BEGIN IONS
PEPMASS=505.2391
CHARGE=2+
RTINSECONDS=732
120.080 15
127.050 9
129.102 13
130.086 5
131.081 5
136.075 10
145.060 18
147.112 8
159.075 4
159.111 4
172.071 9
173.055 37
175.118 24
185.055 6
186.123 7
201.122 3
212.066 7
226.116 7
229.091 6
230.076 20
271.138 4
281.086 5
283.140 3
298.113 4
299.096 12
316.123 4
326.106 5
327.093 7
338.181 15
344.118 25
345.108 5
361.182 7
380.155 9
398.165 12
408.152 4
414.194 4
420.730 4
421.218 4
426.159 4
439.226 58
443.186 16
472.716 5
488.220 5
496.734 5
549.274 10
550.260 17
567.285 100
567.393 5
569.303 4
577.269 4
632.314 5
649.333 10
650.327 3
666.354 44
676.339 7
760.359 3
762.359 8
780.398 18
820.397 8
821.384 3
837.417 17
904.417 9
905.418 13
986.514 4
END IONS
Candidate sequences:
* DGGNVQTYR - 99%
Modified residues: none; Explained intensity: 68%; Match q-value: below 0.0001; Organism: Caenorhabditis elegans; Measured neutral mass: 1008.464 Da; Residues the ladder does not order: D1-G2
Labelled peaks:
136.075 immonium Y
145.060 a2
172.071 int GN
173.055 b2
175.118 y1
212.066 b3-H2O
229.091 int GGN
230.076 b3
271.138 int GNV
316.123 a4
326.106 b4-H2O
327.093 b4-NH3
338.181 y2
344.118 b4
421.218 y3-H2O
426.159 b5-NH3
439.226 y3
443.186 b5
549.274 y4-H2O
550.260 y4-NH3
567.285 y4
649.333 y5-NH3
666.354 y5
780.398 y6
820.397 y7-NH3
837.417 y7

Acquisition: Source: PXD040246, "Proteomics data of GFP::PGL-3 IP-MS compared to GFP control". Sample species: Caenorhabditis elegans. Recorded for this sample: material: embryos; treatment: heat stress (26 °C); extract: GFP-Trap immunoprecipitation. The digesting enzyme was trypsin. Instrument: Orbitrap Exploris 480, HCD.